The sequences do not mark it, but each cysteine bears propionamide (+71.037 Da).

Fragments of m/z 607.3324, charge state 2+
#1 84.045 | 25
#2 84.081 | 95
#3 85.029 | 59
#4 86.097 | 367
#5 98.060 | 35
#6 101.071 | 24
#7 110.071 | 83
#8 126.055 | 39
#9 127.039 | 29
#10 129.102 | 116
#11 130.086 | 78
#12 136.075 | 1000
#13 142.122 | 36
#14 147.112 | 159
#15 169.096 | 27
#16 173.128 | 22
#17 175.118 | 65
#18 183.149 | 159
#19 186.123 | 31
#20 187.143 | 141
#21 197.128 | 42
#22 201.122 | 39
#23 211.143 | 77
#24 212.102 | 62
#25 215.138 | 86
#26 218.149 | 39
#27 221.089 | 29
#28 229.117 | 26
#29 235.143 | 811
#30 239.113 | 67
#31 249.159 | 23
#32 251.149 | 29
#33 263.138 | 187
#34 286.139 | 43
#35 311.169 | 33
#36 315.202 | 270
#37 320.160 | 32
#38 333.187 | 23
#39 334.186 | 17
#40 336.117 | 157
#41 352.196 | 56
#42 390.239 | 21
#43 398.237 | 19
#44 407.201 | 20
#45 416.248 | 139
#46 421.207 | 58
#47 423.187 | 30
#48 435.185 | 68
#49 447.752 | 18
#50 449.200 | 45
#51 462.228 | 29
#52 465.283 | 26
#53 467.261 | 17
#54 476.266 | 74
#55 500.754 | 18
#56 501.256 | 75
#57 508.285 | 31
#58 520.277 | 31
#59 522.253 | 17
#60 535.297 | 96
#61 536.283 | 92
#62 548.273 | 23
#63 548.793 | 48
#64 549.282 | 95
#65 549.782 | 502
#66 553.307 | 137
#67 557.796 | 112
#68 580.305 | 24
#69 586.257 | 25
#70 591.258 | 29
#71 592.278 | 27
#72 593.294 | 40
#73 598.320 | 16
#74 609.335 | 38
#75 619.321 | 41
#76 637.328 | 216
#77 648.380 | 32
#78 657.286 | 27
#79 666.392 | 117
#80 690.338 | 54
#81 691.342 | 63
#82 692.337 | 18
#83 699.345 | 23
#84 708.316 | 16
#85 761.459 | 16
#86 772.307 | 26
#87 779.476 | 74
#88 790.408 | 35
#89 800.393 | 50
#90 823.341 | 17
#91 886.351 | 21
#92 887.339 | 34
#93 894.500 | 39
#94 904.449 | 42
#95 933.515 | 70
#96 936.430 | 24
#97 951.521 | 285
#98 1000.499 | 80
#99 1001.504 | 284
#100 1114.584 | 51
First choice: VYGDIIHTPAK
P(correct): 99%
Modified residues: none | Molecular formula: C56H88N14O16 | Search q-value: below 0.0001 | Organism: Homo sapiens | Stretches of unproven order: none
Assigned peaks: 136.075 [immonium Y] | 235.143 [a2] | 86.097 [immonium L/I] | 951.521 [y9] | 315.202 [y3] | 263.138 [b2] | 147.112 [y1] | 336.117 [int. YGD] | 416.248 [y4] | 553.307 [y5] | 666.392 [y6] | 129.102 [y1-H2O] | 557.796 [y10++] | 535.297 [y5-H2O] | 549.282 [y10-NH3++] | 84.081 [immonium K-NH3] | 536.283 [y5-NH3] | 110.071 [immonium H] | 130.086 [y1-NH3] | 476.266 [y9++] | 779.476 [y7] | 933.515 [y9-H2O] | 435.185 [b4] | 239.113 [int. HT] | 352.196 [int. IHT] | 1114.584 [y10] | 548.793 [y10-H2O++] | 449.200 [int. YGDI] | 286.139 [int. GDI] | 218.149 [y2] | 201.122 [y2-NH3] | 894.500 [y8] | 648.380 [y6-H2O] | 320.160 [b3] | 520.277 [a5] | 251.149 [int. IH] | 221.089 [int. YG] | 169.096 [int. PA] | 465.283 [int. IIHT] | 229.117 [int. DI] | 548.273 [b5] | 390.239 [y7++] | 407.201 [int. HTPA] | 398.237 [y4-H2O] | 447.752 [y8++] | 334.186 [int. IHT-H2O] | 467.261 [y9-H2O++] | 761.459 [y7-H2O] | 598.320 [precursor-H2O++]
Further peaks fit a co-eluting peptide: LPPNVVEESAR, 2+, precursor 605.83. Ions: 175.118 [y1] | 211.143 [b2] | 333.187 [y3] | 462.228 [y4] | 690.338 [y6] | 1000.499 [y9]

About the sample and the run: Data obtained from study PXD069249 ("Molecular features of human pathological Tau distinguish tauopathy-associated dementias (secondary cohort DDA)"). Organism(s): Homo sapiens. Sample conditions: material: brain tissue, Brodmann area 39; extract: sarkosyl-insoluble fraction; clinical group: corticobasal degeneration. Protease: trypsin. Mass spectrometer: Q Exactive HF. Fragmentation method: HCD.